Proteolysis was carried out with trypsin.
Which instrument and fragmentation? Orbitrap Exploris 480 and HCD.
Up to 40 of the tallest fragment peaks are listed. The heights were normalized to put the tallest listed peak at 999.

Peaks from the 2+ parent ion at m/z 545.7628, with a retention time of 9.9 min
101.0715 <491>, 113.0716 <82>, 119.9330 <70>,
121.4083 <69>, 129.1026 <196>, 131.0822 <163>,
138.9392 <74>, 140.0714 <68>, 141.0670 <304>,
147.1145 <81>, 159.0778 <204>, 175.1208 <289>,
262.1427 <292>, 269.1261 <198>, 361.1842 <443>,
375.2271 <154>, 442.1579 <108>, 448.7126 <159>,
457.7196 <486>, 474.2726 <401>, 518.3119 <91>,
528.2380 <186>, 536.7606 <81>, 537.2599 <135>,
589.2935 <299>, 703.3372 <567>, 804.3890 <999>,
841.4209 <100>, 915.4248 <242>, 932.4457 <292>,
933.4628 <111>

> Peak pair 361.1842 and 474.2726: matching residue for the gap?
A gap of 113.0884 fits leucine or isoleucine (L/I), residue mass 113.0841.

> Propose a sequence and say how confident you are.
GTQTNDLGER (very high, 99%)

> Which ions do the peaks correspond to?
101.0715: Imm-Q
131.0822: a2
141.0670: b2-H2O
159.0778: b2
175.1208: y1
269.1261: b3-H2O
361.1842: y3
457.7196: y8-H2O²⁺
474.2726: y4
536.7606: prec-H2O²⁺
589.2935: y5
703.3372: y6
804.3890: y7
915.4248: y8-NH3
932.4457: y8

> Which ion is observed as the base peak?
Assignment for m/z 804.3890: y7, i.e. the last 7 residues (TNDLGER), charge 1+.